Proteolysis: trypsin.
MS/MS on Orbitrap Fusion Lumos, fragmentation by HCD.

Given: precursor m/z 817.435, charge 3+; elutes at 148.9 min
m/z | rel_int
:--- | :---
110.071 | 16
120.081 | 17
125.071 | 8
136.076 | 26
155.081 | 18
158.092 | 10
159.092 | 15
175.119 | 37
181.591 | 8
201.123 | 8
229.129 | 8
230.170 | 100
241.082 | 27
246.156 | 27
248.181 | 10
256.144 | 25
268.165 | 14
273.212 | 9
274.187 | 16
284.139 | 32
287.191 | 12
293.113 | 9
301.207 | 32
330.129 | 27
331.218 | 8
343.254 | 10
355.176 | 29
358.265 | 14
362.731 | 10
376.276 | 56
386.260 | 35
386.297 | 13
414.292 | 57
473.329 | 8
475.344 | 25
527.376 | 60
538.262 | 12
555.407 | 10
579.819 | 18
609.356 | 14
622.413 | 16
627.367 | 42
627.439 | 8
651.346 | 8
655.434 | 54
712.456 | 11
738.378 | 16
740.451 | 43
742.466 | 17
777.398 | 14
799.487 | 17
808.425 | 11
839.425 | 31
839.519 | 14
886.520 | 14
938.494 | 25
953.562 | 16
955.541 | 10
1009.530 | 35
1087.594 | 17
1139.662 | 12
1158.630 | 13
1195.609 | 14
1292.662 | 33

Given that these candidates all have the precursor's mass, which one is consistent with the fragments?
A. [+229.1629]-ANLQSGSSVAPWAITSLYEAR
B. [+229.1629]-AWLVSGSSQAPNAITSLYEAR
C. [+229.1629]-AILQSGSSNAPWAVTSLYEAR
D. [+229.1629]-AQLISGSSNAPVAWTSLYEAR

The answer is C. b and y ions matched in the spectrum: 7 for A, 7 for B, 19 for C and 15 for D.

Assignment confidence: very high, 99%
Identified fragments: 230.170: intact tag; 527.376: b3; 414.292: b2; 655.434: b4; 175.119: y1; 1009.530: y9; 1292.662: y11; 284.139: internal-PW; 301.207: b1; 839.425: y7; 355.176: internal-APW; 246.156: y2; 136.076: immonium Y; 938.494: y8; 256.144: internal-PW-28; 1087.594: b9; 799.487: b6; 742.466: b5; 738.378: y6; 159.092: immonium W; 1195.609: y10; 886.520: b7; 1158.630: b10; 386.297: a2; 538.262: y4; 955.541: b8-18; 158.092: y1-17; 273.212: a1; 293.113: internal-YE; 229.129: y2-17; 651.346: y5; 201.123: internal-VT; 627.439: a4